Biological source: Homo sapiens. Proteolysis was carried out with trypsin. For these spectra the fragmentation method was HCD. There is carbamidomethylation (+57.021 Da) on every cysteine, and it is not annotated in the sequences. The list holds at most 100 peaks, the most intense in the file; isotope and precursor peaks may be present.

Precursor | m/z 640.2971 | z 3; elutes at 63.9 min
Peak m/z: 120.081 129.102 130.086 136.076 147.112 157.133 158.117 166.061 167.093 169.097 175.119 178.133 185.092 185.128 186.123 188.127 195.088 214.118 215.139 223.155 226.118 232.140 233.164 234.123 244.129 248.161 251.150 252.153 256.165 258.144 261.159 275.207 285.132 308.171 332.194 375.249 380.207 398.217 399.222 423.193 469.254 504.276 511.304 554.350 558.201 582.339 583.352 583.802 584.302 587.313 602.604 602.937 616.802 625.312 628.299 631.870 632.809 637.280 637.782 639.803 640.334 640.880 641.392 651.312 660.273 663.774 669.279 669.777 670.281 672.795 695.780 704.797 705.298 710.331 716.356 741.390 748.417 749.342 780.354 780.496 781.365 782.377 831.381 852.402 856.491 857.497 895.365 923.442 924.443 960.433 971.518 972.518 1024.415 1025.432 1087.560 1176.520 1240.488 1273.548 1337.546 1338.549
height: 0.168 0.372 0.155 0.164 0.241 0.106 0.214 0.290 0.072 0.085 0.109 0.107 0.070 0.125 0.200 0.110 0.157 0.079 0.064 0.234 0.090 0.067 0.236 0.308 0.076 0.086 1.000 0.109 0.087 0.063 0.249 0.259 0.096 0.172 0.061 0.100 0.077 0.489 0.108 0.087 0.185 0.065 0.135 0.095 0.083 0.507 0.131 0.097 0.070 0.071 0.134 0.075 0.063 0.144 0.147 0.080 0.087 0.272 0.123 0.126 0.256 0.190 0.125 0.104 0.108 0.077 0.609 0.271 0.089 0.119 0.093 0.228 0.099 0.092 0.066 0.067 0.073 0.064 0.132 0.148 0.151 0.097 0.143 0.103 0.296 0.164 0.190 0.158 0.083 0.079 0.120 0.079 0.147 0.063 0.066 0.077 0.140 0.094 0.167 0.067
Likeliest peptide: LHFLAPSEEDEM[+15.9949]NDKK
ID confidence: 99%
Other contenders: none in contention
PTMs: oxidation on M12
Chemical formula: C82H127N21O30S
Precursor mass error: -4.4 ppm
Organism: Homo sapiens
Measured neutral mass: 1917.869 Da
Order taken from the database: S7-E8, E9-D10, N13-D14
Fragment matches: immonium F 120.081, y1-18 129.102, y1-17 130.086, y1 147.112, internal-LA-28 157.133, internal-AP 169.097, internal-PS 185.092, internal-LA 185.128, a2 223.155, internal-FL-28 233.164, y4-17(2+) 244.129, b2 251.150, b2 isotope 252.153, internal-FL 261.159, y2 275.207, internal-HF 285.132, internal-FLA 332.194, b3-18 380.207, b3 398.217, b3 isotope 399.222, internal-HFLA 469.254, y4 504.276, b4 511.304, internal-PSEED 558.201, b5 582.339, y5-64 587.313, y15(3+) 602.604, y15(3+) isotope 602.937, y11-64(2+) 637.280, y11-64(2+) isotope 637.782, y5 651.312, y11-18(2+) 660.273, y11(2+) 669.279, y11(2+) isotope 669.777, y11(2+) 2nd isotope 670.281, y12-64(2+) 672.795, y12(2+) 704.797, y12(2+) isotope 705.298, y6-64 716.356, b7-18 748.417, y6 780.354, y7-64 831.381, y8 1024.415, y10 1240.488, y11-64 1273.548, y11 1337.546, y11 isotope 1338.549